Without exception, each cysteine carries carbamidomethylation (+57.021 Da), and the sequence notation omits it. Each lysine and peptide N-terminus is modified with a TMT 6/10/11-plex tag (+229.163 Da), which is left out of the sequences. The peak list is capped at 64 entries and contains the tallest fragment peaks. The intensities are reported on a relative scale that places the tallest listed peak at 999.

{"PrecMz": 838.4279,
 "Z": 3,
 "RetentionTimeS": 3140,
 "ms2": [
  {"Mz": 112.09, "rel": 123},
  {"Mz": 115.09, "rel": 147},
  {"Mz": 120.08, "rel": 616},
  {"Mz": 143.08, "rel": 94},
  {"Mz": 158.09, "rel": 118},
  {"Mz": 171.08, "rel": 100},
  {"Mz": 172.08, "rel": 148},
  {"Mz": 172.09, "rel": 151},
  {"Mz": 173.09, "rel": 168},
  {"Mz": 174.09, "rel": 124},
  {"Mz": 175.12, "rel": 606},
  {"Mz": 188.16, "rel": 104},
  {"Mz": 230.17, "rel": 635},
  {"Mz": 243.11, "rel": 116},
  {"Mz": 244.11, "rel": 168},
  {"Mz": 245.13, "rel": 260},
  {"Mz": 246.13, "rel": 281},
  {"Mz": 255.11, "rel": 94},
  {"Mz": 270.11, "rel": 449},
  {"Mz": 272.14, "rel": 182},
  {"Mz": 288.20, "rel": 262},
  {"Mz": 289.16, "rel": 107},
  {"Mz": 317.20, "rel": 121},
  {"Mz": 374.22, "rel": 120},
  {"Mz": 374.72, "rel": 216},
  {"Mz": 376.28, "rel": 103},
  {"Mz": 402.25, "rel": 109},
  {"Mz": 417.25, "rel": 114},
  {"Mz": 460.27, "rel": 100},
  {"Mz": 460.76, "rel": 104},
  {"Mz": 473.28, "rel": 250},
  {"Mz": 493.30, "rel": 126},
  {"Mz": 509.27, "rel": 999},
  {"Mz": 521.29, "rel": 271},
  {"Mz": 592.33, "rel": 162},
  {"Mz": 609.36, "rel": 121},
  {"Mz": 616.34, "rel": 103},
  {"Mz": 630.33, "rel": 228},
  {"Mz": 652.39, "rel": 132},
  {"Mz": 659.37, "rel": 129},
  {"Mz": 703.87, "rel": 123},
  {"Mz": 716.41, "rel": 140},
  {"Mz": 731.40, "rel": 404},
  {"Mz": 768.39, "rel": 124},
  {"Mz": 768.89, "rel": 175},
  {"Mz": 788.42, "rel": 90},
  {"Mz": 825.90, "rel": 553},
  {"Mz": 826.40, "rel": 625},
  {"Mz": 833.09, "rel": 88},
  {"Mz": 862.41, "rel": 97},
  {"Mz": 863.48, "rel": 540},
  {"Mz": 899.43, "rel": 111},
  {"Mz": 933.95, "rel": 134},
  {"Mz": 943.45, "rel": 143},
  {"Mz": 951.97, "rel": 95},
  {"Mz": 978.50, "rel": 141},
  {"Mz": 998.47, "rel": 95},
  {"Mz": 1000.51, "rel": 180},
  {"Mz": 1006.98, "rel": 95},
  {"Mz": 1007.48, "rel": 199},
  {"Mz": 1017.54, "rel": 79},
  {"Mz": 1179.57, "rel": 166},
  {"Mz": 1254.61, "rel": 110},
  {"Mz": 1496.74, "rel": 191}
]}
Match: SGFARPGDLEFEDFSQVINR
How sure: 99%
Other contenders: none
Mods: only the fixed ones
Monoisotopic mass: 2512.2549 Da
Intensity explained: 69%
Backbone bonds with an ion: 15 of 19
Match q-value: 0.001
Source protein: Cdc42-interacting protein 4 (Trip10, Q8CJ53)
Taxon: Mus musculus
Observed mass: 2512.262 Da
Annotated peaks: immonium R-NH3 112.09, immonium F 120.08, y1-NH3 158.09, y1 175.12, intact tag 230.17, internal PGD 270.11, y2-NH3 272.14, y2 289.16, b1 317.20, b2 374.22, b5^2 374.72, y3 402.25, a3 493.30, b8^2 509.27, b3 521.29, b4 592.33, b10^2 630.33, b11^2 703.87, y6 716.41, b5-NH3 731.40, b12^2 768.39, b12^2 13C 768.89, b13^2 825.90, b13^2 13C 826.40, y7 863.48, b14^2 899.43, b15-H2O^2 933.95, y8 978.50, b16-NH3^2 998.47, b8-NH3 1000.51, b16^2 1006.98, b16^2 13C 1007.48, b8 1017.54, y10 1254.61, y12 1496.74

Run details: Organism(s): Mus musculus. The sample: strain: C57BL/6 background; material: tibialis anterior muscle; health: mixed: healthy and Duchenne muscular dystrophy models; time: 80 weeks of age; multiplexed genotypes: wild type, mdx, mdx52 (3 mice each); fraction: IEF fraction 36. The sample was digested using trypsin. Setup: Q Exactive, HCD.